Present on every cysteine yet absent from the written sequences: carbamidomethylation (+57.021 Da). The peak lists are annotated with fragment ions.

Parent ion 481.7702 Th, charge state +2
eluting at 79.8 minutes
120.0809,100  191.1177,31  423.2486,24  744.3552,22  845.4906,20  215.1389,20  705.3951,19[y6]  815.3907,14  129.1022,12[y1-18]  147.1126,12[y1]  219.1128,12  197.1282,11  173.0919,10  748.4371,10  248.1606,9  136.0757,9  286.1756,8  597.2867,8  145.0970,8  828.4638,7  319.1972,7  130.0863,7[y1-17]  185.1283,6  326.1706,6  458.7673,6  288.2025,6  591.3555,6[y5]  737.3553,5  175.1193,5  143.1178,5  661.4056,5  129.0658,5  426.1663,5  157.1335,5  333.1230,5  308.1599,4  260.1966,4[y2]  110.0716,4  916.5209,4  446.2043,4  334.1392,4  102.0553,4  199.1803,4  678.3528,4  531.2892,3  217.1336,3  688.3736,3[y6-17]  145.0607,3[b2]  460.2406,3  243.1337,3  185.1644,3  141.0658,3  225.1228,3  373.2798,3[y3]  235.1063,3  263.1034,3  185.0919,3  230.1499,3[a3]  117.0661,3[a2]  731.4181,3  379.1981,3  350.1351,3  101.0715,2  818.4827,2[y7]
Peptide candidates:
* SGINSMLLK [90%]
Bond coverage: 6 of 8 | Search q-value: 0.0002 | Source protein: Sodium channel protein type 7 subunit alpha (Scn7a, B1AYL1) | Position in protein: 756-764 | Residues the ladder does not order: S1-G2, S5-M6

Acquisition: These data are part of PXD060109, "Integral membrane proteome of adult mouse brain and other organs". Species sampled: Mus musculus. Conditions of this sample: genotype: wild type; material: bladder; extract: integral membrane fraction (carbonate-extracted); time: adult. The proteins had been digested by trypsin.